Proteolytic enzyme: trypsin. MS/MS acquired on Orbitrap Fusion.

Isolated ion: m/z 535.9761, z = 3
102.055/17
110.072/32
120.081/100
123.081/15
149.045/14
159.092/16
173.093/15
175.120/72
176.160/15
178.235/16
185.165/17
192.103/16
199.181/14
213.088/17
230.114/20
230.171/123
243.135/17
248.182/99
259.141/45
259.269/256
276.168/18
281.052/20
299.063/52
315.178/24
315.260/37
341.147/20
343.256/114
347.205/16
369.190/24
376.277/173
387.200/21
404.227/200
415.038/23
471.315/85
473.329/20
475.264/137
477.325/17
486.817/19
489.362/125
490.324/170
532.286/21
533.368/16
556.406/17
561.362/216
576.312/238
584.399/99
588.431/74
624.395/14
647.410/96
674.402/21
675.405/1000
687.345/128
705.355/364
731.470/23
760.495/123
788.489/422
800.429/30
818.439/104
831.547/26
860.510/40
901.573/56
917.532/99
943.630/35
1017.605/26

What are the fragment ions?
Imm-E = 102.06; Imm-F = 120.08; int(TA) = 173.09; y1 = 175.12; int(TAG) = 230.11; cleaved tag = 230.17; int(LE) = 243.14; y2-NH3 = 259.14; y2 = 276.17; a1 = 315.26; b1 = 343.26; y3 = 347.21; y4-NH3 = 387.20; y4 = 404.23; y5 = 475.26; b2 = 490.32; a3 = 533.37; b3 = 561.36; y6 = 576.31; a4 = 647.41; b4 = 675.41; y7-H2O = 687.35; y7 = 705.36; a5 = 760.50; b5 = 788.49; y8-H2O = 800.43; y8 = 818.44; b6 = 901.57

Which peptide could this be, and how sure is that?
(tmt)-LFANLLETAGATR (99%)